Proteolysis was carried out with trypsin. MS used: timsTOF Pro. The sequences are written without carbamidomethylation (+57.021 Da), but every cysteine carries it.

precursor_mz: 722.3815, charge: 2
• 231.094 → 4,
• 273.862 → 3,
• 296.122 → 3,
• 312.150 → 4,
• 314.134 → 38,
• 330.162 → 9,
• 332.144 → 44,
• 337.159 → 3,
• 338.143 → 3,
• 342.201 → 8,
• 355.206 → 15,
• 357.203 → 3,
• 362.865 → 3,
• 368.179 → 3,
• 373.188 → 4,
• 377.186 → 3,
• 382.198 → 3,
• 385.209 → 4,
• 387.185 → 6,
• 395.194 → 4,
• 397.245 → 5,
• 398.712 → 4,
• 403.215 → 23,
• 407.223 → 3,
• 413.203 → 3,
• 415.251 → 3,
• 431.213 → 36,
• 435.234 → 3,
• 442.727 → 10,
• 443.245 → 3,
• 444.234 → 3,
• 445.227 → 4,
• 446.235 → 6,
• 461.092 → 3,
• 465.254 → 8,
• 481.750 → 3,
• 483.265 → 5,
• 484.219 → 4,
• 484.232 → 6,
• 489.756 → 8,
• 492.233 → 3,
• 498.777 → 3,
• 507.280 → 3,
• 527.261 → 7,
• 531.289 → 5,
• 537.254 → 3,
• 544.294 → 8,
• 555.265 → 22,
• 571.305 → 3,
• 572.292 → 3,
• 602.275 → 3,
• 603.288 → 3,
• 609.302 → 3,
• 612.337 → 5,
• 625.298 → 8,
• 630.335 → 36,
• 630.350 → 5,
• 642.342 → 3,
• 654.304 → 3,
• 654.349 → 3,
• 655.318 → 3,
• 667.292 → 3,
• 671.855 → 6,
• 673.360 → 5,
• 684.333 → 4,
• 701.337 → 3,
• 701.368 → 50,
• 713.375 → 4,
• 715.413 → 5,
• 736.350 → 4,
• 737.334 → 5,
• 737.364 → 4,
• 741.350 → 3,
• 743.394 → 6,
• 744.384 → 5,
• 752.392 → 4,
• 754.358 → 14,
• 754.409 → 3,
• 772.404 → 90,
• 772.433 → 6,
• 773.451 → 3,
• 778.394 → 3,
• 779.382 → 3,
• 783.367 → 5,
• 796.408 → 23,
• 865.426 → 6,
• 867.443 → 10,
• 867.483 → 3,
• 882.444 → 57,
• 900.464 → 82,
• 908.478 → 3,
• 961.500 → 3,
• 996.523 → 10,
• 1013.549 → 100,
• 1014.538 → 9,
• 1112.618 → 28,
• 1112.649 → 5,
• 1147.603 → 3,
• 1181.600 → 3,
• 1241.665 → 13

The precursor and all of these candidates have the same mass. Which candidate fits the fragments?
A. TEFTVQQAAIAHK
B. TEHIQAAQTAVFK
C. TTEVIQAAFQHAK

Option C.

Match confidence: 0.99
Peak assignments: 314.134 (b3-H2O), 330.162 (TEV internal), 332.144 (b3), 337.159 (QHA internal), 342.201 (EVI internal), 355.206 (y3), 403.215 (a4), 413.203 (b4-H2O), 431.213 (b4), 443.245 (TEVI internal), 465.254 (y4-H2O), 483.265 (y4), 484.232 (AFQH internal), 507.280 (y9^2), 544.294 (b5), 612.337 (y11-H2O^2), 630.335 (y5), 654.349 (b6-H2O), 655.318 (b6-NH3), 671.855 (y12^2), 684.333 (y6-NH3), 701.368 (y6), 713.375 (parent-H2O^2), 743.394 (b7), 772.404 (y7), 796.408 (b8-H2O), 900.464 (y8), 961.500 (b9), 996.523 (y9-NH3), 1013.549 (y9), 1112.618 (y10), 1241.665 (y11)